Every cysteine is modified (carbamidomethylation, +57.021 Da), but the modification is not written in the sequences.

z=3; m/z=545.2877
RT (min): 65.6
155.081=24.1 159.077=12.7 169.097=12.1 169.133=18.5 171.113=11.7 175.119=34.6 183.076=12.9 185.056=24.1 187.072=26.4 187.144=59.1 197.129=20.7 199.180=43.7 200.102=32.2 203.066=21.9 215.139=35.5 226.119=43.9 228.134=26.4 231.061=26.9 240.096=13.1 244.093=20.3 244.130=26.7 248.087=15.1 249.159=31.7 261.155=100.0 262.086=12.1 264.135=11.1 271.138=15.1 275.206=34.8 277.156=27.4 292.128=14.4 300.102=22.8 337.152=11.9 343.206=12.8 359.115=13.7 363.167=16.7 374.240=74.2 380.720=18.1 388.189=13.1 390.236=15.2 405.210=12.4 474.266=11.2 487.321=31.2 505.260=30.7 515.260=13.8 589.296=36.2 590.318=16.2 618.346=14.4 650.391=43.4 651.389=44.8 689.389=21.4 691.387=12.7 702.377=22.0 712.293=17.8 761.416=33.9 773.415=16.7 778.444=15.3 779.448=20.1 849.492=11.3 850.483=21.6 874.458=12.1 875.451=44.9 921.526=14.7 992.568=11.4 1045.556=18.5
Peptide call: ITLNM[Oxidation]GLGEAIN[Deamidated]DKK
Probability correct: 99%
Modified residues: oxidation on M5 and deamidation on N12 | Chemical formula: C69H120N18O25S | Species: Cupriavidus metallidurans
Ions assigned:
155.081=24.1[?] 159.077=12.7[?] 169.097=12.1[?] 169.133=18.5[?] 171.113=11.7[?] 175.119=34.6[?] 183.076=12.9[?] 185.056=24.1[?] 187.072=26.4[?] 187.144=59.1[a2] 197.129=20.7[b2-18] 199.180=43.7[?] 200.102=32.2[?] 203.066=21.9[?] 215.139=35.5[b2] 226.119=43.9[?] 228.134=26.4[int. GLG] 231.061=26.9[?] 240.096=13.1[?] 244.093=20.3[?] 244.130=26.7[y4-18(2+)] 248.087=15.1[?] 249.159=31.7[?] 261.155=100.0[?] 262.086=12.1[?] 264.135=11.1[?] 271.138=15.1[?] 275.206=34.8[y2] 277.156=27.4[?] 292.128=14.4[?] 300.102=22.8[?] 337.152=11.9[?] 343.206=12.8[?] 359.115=13.7[?] 363.167=16.7[?] 374.240=74.2[?] 380.720=18.1[?] 388.189=13.1[?] 390.236=15.2[y3] 405.210=12.4[?] 474.266=11.2[?] 487.321=31.2[?] 505.260=30.7[y4] 515.260=13.8[?] 589.296=36.2[b5] 590.318=16.2[?] 618.346=14.4[y5] 650.391=43.4[?] 651.389=44.8[?] 689.389=21.4[y6] 691.387=12.7[?] 702.377=22.0[?] 712.293=17.8[?] 761.416=33.9[?] 773.415=16.7[?] 778.444=15.3[?] 779.448=20.1[?] 849.492=11.3[?] 850.483=21.6[?] 874.458=12.1[?] 875.451=44.9[y8] 921.526=14.7[?] 992.568=11.4[?] 1045.556=18.5[y10]

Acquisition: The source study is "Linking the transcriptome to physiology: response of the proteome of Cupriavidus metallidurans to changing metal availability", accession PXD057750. Source species: Cupriavidus metallidurans CH34. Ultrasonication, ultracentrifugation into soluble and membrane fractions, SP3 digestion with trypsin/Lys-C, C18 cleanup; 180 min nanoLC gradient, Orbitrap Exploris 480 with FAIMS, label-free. Sample conditions: medium: Tris-buffered mineral salt medium with sodium gluconate. Protein digestion was performed with trypsin. Peptides were fragmented with HCD and the spectra were recorded on Orbitrap Exploris 480.